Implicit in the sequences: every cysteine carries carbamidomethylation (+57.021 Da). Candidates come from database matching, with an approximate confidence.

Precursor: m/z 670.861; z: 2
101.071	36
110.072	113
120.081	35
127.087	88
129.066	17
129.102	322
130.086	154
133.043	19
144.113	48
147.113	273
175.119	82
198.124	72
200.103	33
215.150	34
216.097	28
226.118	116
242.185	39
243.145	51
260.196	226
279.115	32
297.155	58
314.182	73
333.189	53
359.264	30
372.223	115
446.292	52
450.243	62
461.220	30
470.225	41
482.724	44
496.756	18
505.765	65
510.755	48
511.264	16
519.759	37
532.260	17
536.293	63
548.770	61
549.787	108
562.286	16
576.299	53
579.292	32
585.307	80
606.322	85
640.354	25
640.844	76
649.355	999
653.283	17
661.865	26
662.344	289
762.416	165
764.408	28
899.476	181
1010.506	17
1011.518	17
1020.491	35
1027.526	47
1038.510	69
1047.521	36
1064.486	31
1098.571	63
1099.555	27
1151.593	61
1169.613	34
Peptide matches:
- [Carbamyl]-KAAQHGVCSVLK - secure, 99%
Modified residues: carbamylation on the N-terminus; Formula: C56H97N19O17S; Monoisotopic mass: 1339.7031 Da; Backbone bonds with an ion: 10 of 11; Protein match: RRP12-like protein (RRP12, Q5JTH9); Position in protein: 254-265; Organism: Homo sapiens; Order not shown by the fragments: G6-V7
Labelled peaks:
  147.113 y1
  260.196 y2
  359.264 y3
  446.292 y4
  606.322 y5
  762.416 y7
  899.476 y8
  450.243 y8++
  1027.526 y9
  1098.571 y10
  549.787 y10++
  1169.613 y11
  585.307 y11++
  243.145 b2
  314.182 b3
  579.292 b5
  129.102 y1-H2O
  130.086 y1-NH3
  242.185 y2-H2O
  1010.506 y9-NH3
  505.765 y9-NH3++
  1151.593 y11-H2O
  576.299 y11-H2O++
  226.118 b2-NH3
  297.155 b3-NH3
  482.724 b9-H2O++
  1064.486 b10-NH3
  532.260 b10-H2O++
  144.113 a1
  215.150 a2
  662.344 prec-NH3++
  200.103 AQ internal
  101.071 Imm-Q
  110.072 Imm-H
  133.043 Imm-C(cam)
  1011.518 y9-NH3 13C

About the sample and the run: The biological material was derived from Homo sapiens. Sample details: strain: LoVo. Protease: trypsin. The fragmentation method was HCD.